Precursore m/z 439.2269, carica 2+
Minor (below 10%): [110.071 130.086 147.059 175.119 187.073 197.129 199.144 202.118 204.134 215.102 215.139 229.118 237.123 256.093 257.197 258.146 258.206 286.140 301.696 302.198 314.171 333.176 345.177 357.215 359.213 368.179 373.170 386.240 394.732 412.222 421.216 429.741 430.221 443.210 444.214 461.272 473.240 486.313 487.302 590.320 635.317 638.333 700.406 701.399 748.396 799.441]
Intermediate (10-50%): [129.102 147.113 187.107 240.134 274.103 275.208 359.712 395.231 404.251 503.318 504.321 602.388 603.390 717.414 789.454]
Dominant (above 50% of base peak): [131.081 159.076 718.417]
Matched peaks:
129.102: y1-H2O
130.086: y1-NH3
147.113: y1
187.107: y2-NH3
204.134: y2
215.139: a2
333.176: y3
430.221: precursor-H2O(2+)
461.272: y4
635.317: y5
748.396: y6
Call: ELC(pam)KEGK
Match probability: 40%

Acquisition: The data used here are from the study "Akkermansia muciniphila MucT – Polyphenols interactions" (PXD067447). Taxonomy: Akkermansia muciniphila ATCC BAA-835. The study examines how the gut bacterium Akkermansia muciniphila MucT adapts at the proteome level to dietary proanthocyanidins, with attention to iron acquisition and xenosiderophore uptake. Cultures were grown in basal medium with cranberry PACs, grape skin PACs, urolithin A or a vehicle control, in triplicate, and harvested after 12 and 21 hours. Experimental condition: strain: MucT (ATCC BAA-835); material: cells; medium: basal medium; treatment: vehicle control; time: 21 h. Digestion was done with trypsin. Instrument: Orbitrap Exploris 480; fragmentation: HCD.